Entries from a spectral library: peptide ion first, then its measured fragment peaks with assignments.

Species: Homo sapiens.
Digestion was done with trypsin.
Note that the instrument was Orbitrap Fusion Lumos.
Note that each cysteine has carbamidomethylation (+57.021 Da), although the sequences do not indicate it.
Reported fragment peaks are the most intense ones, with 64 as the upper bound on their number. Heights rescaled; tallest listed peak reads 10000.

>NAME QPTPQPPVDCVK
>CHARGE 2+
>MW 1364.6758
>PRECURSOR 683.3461
|m/z|rel. int.|label|
|---:|---:|---:|
|115.087|562||
|129.103|611|y1-H2O|
|147.113|832|y1|
|161.092|1030||
|171.076|371||
|175.119|964||
|178.337|351||
|181.096|377||
|189.087|683||
|198.122|378|a2|
|199.108|1439||
|208.109|659|b2-H2O|
|209.090|359|b2-NH3|
|216.134|597||
|226.119|2400|b2|
|227.102|2515||
|246.155|377||
|309.155|430|b3-H2O|
|327.166|872|b3|
|355.069|698||
|356.145|2568||
|359.028|705||
|383.215|1816||
|406.212|695|y3|
|408.211|520||
|409.207|355|internal PPVD|
|424.217|792|b4|
|429.090|978||
|469.230|1692||
|498.242|627||
|512.257|635||
|520.766|656||
|534.262|377|b5-H2O|
|535.258|493||
|541.764|411||
|568.293|632||
|572.278|430||
|581.282|781||
|581.780|1187||
|582.274|446||
|590.291|10000||
|612.284|2632||
|613.275|1539||
|633.808|721||
|634.310|847||
|653.312|469||
|674.841|5913||
|711.352|2986||
|712.346|1602||
|717.365|542|y6|
|718.362|651||
|797.381|473|y7-NH3|
|814.412|3298|y7|
|815.415|5376||
|824.437|2380||
|926.447|471||
|943.476|642||
|953.481|2715||
|1039.518|408|y9|
|1040.520|1036||
|1082.519|1536||
|1141.574|585||
|1179.582|2039||
|1180.567|1589||
Certainty: 99%

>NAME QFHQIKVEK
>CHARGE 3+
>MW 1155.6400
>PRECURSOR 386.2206
|m/z|rel. int.|label|
|---:|---:|---:|
|101.071|1086|a1|
|102.055|567|imm. E|
|110.072|4153|imm. H|
|120.081|1387|imm. F|
|129.102|10000|y1-H2O|
|130.086|3533|y1-NH3|
|147.113|3501|y1|
|184.097|1135||
|195.113|1354||
|201.123|784|internal VE-CO|
|206.608|539||
|229.118|641|internal VE|
|230.129|1138||
|231.113|2639||
|240.134|1313||
|248.137|496|a2|
|258.122|914|b2-H2O|
|258.146|2268|y2-H2O|
|262.124|1078|b4-H2O 2+|
|266.125|1345|internal HQ|
|276.155|1847|y2|
|285.135|870|internal FH|
|294.512|653|y7 3+|
|296.647|533||
|304.669|612||
|305.164|459||
|357.213|503|y3-H2O|
|363.729|1078|y6-H2O 2+|
|364.223|1387|y6-NH3 2+|
|368.169|1161||
|374.543|875||
|375.224|3088|y3|
|379.209|606|internal HQI|
|380.217|2345|precursor-H2O 3+|
|380.547|4863|precursor-NH3 3+|
|382.714|516|b6-H2O 2+|
|395.183|2089|b3-H2O|
|396.167|2932|b3-NH3|
|413.193|1819|b3|
|418.743|628||
|423.242|566||
|423.739|1324||
|432.253|846|b7-H2O 2+|
|432.743|1216|b7-NH3 2+|
|441.263|2155|y7 2+|
|452.290|558||
|496.230|667||
|496.770|558|b8-H2O 2+|
|497.268|853||
|497.763|463||
|503.319|1913|y4|
|506.273|827||
|523.241|1506|b4-H2O|
|524.226|5474|b4-NH3|
|588.362|617||
|609.314|776||
|616.404|887|y5|
|636.325|923|b5-H2O|
|637.311|2800|b5-NH3|
|654.338|659|b5|
|727.439|508|y6-NH3|
|735.418|504||
|744.460|815|y6|
|765.410|533|b6-NH3|
Certainty: 99%

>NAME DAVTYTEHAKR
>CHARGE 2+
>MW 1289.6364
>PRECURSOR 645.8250
|m/z|rel. int.|label|
|---:|---:|---:|
|129.102|155||
|136.076|171|imm. Y|
|143.118|124||
|159.076|1393|a2|
|173.128|196|internal VT-CO|
|175.119|1606|y1|
|178.336|184||
|183.112|184|internal VT-H2O|
|187.071|3872|b2|
|201.123|717|internal VT|
|237.123|500|internal TY-CO|
|241.118|464||
|258.145|367|a3|
|265.118|400|internal TY|
|272.162|115|internal AVT|
|286.140|2303|b3|
|303.214|576|y2|
|337.199|128|internal HAK|
|362.201|145|y6-H2O 2+|
|366.167|116|internal TYT|
|369.177|1515|b4-H2O|
|371.203|407|y6 2+|
|374.250|920|y3|
|387.188|1767|b4|
|404.184|159||
|433.174|250||
|443.729|139|y7-H2O 2+|
|452.735|1418|y7 2+|
|475.252|111||
|494.253|606|y8-H2O 2+|
|503.259|4603|y8 2+|
|504.247|140||
|508.251|126||
|511.310|1898|y4|
|532.241|453|b5-H2O|
|543.789|489|y9-H2O 2+|
|550.250|196|b5|
|552.793|2904|y9 2+|
|567.285|112||
|579.305|161|y10-H2O 2+|
|588.313|880|y10 2+|
|627.814|167||
|633.286|169|b6-H2O|
|636.820|1549|precursor-H2O 2+|
|640.353|1708|y5|
|651.298|112|b6|
|703.312|142||
|723.392|154|y6-H2O|
|724.373|143|y6-NH3|
|741.400|5049|y6|
|762.323|122|b7-H2O|
|831.399|283||
|886.447|212|y7-H2O|
|887.441|230|y7-NH3|
|889.397|138||
|904.463|5670|y7|
|917.407|309|b8|
|918.394|135||
|961.482|237||
|987.500|595|y8-H2O|
|988.468|744||
|1005.511|10000|y8|
|1104.574|948|y9|
|1116.531|369|b10|
Certainty: 99%